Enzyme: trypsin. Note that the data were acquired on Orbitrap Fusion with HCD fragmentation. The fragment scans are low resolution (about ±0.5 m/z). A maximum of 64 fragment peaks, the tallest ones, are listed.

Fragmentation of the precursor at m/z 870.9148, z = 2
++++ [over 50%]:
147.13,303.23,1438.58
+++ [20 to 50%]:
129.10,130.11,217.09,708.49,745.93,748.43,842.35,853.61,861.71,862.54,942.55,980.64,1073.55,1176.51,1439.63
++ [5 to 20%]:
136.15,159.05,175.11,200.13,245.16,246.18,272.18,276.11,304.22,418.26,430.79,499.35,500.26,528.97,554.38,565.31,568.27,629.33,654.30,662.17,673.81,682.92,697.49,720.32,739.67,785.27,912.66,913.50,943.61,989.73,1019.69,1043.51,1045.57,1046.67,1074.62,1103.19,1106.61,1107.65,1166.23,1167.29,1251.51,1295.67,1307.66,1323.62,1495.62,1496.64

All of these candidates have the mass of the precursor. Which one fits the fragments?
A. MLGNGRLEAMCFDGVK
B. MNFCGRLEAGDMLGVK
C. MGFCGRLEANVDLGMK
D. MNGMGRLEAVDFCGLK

(A)
Matches (b and y ions) = 17 for A, 8 for B, 2 for C and 9 for D.

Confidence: confident, 99%
Annotated peaks: 147.13 (y1+); 246.18 (y2+); 303.23 (y3+); 418.26 (y4+); 565.31 (y5+); 245.16 (b2+); 629.33 (b6+); 942.55 (b9+); 1073.55 (b10+); 1176.51 (b11+); 1323.62 (b12+); 1438.58 (b13+); 1495.62 (b14+); 748.43 (b14++); 129.10 (y1-H2O+); 1307.66 (y12-H2O+); 217.09 (a2+); 1045.57 (a10+); 1295.67 (a12+); 720.32 (y13++ or b13++); 861.71 (precursor-H2O++); 1074.62 (b10+ isotope)